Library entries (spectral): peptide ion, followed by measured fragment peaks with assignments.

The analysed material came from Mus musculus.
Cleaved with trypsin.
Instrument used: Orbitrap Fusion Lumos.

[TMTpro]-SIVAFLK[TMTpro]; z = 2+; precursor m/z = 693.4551
110.071 14
120.081 8 Imm-F
173.150 3
175.118 5
176.160 3
178.304 11
230.170 45
232.177 10
274.052 3
277.085 4
305.214 36 intact tag
321.209 4
323.225 10
364.251 9 a1
369.176 6
374.235 7
388.288 11
390.300 3
392.246 81 b1
418.299 9
427.616 4
451.320 100 y1
453.685 3
477.336 23 a2
487.320 12 b2-18
505.330 74 b2
528.279 3
558.302 3
564.404 52 y2
576.405 14 a3
577.329 7
604.399 92 b3
628.388 4
647.440 4 a4
668.340 4
674.435 3
675.370 5
675.435 95 b4
706.368 19
711.472 56 y3
725.355 6
727.454 4
765.493 5
781.899 5
782.510 62 y4
794.509 20 a5
819.451 5
822.504 81 b5
881.577 37 y5
935.589 40 b6
953.597 5
994.664 14 y6
999.659 4
1081.690 12
1154.728 6
1156.741 18
1200.766 5
1207.745 4
1210.765 4
1224.764 36
1226.618 4
1228.613 6
1319.942 4
1367.890 4
Estimated probability: 0.99

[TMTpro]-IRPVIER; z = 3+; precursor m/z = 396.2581
110.071 4
112.087 14 Imm-R-17
115.086 7
116.070 7
158.092 9 y1-17
169.133 9
172.073 3
175.119 46 y1
197.128 9
230.170 13
233.180 7
243.133 3
269.124 5
274.677 8
287.134 4 y2-17
304.161 6 y2
305.214 16 intact tag
321.209 27
322.241 4
323.224 9
370.184 5
387.211 10
388.287 5
390.303 9 a1
400.217 3 y3-17
417.244 10 y3
418.298 8 b1
435.324 4
451.319 18
500.294 3
531.320 12
546.300 3
557.372 7 b2-17
560.352 3
566.357 15
574.396 5 b2
576.379 3
580.389 3
596.343 6 y5-17
613.366 38 y5
616.405 5
619.416 4
631.389 100
644.403 4
659.384 8
679.441 29
742.525 3
752.439 8 y6-17
792.525 38
855.538 3
855.608 4
860.565 4
865.552 15
867.551 23
871.574 7
873.573 17
875.581 17
877.590 26
879.588 19
1009.597 3
1013.612 5
1025.618 3
1026.693 8
1030.633 10
Estimated probability: 0.98

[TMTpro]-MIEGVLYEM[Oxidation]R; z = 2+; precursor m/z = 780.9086
110.071 6
112.087 2 Imm-R-17
136.075 8 Imm-Y
158.092 3 y1-17
175.119 9 y1
215.066 2
230.170 7
232.177 2
241.129 4
258.156 20 y2-64
305.128 2 y2-17
305.214 5 intact tag
322.154 5 y2
323.224 2
387.197 2 y3-64
388.288 1
408.260 5 a1
411.154 2
436.255 16 b1
451.320 6
474.280 2
483.217 2
509.431 2
510.209 4
521.343 2 a2
533.234 2
549.339 8 b2
550.261 2 y4-64
663.347 4 y5-64
678.382 9 b3
683.890 1
718.476 4
727.890 2
735.403 11 b4
760.101 3
771.928 1
773.397 2
792.429 1
806.478 4 a5
819.435 14 y7-64
826.415 1 y6
834.471 16 b5
883.437 1 y7
919.561 2 a6
924.405 8
938.548 2
947.556 13 b6
948.474 5 y8-64
1061.562 9 y9-64
1082.618 4 a7
1110.616 5 b7
1192.603 3
1239.659 5 b8
1264.629 1
1267.650 5
1318.652 3
1335.675 19
1365.678 2
1383.719 2
1399.677 2
1400.680 4
1403.690 4
1410.775 5
1496.810 100
Estimated probability: 0.99

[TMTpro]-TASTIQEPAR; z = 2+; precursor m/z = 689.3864
173.149 5
175.119 29 y1
221.128 5
230.170 20
232.176 4
305.214 44 intact tag
321.209 5
323.225 8
326.182 23 y3-17
343.209 47 y3
347.236 21
388.289 5
406.262 15 b1
451.318 11
472.250 6 y4
473.802 17
477.299 5 b2
479.326 5
537.796 32
564.331 6 b3
579.294 9
581.314 6
647.367 7 b4-18
653.379 5
665.379 20 b4
668.941 5
680.940 5
681.440 50
692.378 7
713.398 5 y6
752.367 7
763.414 17
778.462 12 b5
791.481 6
814.442 6 y7
859.438 7
872.480 7
886.561 6
900.471 9
902.450 6
906.525 11 b6
918.481 8
928.584 4
946.595 17
972.510 11 y9
1014.553 21
1032.563 5
1035.563 16 b7
1056.567 6
1057.560 15
1073.563 10
1074.584 49
1148.598 9
1149.733 9
1199.606 11
1200.740 15
1203.745 7
1216.628 49
1216.761 5
1217.628 100
1217.765 53
1245.625 6
1251.775 6
1359.758 8
Estimated probability: 0.99

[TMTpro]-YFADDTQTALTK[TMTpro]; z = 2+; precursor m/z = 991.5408
138.055 5
173.149 5
212.103 4
230.170 45
232.177 7
233.180 14
305.214 47 intact tag
388.288 14
390.231 6
440.283 38 a1
449.166 5 internal FADD
451.320 80 y1
468.277 100 b1
532.205 4
534.357 4 y2-18
552.367 79 y2
587.350 15 a2
615.345 47 b2
647.439 4 y3-18
658.389 6 a3
665.451 50 y3
686.383 34 b3
736.488 38 y4
801.410 52 b4
837.536 38 y5
916.436 75 b5
927.473 5
947.583 4 y6-18
965.595 12 y6
973.476 4
989.487 4 a6
999.470 8 b6-18
1017.483 25 b6
1034.510 7
1048.631 4 y7-18
1066.641 30 y7
1101.513 5
1117.544 8 a7
1127.533 6 b7-18
1145.541 36 b7
1181.667 19 y8
1202.576 11
1218.595 5 a8
1228.578 21 b8-18
1246.590 32 b8
1273.599 6
1289.626 6 a9
1296.695 12 y9
1299.616 20 b9-18
1317.627 35 b9
1367.733 13 y10
1430.710 25 b10
1487.738 4
1513.749 5 b11-18
1514.793 16 y11
1531.758 6 b11
1677.863 7
1752.908 5
1803.922 5
1807.925 7
1820.934 10
1821.933 29
1938.047 5
1964.061 8
Estimated probability: 0.99